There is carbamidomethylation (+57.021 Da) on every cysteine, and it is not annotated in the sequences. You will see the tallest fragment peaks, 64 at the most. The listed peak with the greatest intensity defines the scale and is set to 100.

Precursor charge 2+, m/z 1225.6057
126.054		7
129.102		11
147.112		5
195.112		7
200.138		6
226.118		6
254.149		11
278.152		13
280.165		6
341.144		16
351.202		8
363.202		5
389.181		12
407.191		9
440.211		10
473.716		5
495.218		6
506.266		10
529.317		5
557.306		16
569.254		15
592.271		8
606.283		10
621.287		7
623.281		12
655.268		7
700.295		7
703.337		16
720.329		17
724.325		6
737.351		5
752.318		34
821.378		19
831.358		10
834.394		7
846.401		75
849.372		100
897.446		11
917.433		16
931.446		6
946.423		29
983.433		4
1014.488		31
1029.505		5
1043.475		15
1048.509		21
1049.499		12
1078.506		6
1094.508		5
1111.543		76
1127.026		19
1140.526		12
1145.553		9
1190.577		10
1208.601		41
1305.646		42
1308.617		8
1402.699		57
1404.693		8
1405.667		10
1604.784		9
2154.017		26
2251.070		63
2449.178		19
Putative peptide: AKPPPGGGEQEPPPPPAPQDVEMK 99%
Elemental formula: C108H168N28O35S
Precursor mass error: +0.9 ppm
Cleavages seen: 14 of 23
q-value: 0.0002
Stretches of unproven order: A1-K2, P4-E11, P18-Q19
Peak labels: 129.102 (y1-H2O), 147.112 (y1), 195.112 (internal PP), 200.138 (b2), 226.118 (internal PQ), 278.152 (y2), 280.165 (b3-NH3), 341.144 (internal PQD), 363.202 (internal PPPA), 389.181 (y3-H2O), 407.191 (y3), 440.211 (internal PQDV), 495.218 (internal PPGGGE), 506.266 (y4), 557.306 (internal PPPPPA), 569.254 (internal PQDVE), 606.283 (internal PPAPQD), 621.287 (y5), 700.295 (internal PQDVEM), 846.401 (y7), 917.433 (y8), 1014.488 (y9), 1048.509 (b11), 1078.506 (b22-NH3^2+), 1094.508 (y10-NH3), 1111.543 (y10), 1145.553 (b12), 1190.577 (y11-H2O), 1208.601 (y11), 1305.646 (y12), 1402.699 (y13), 1604.784 (b17), 2154.017 (y21), 2251.070 (y22)

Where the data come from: Recorded for this sample: material: cells. Digested with trypsin. Acquisition was done on Orbitrap Fusion Lumos.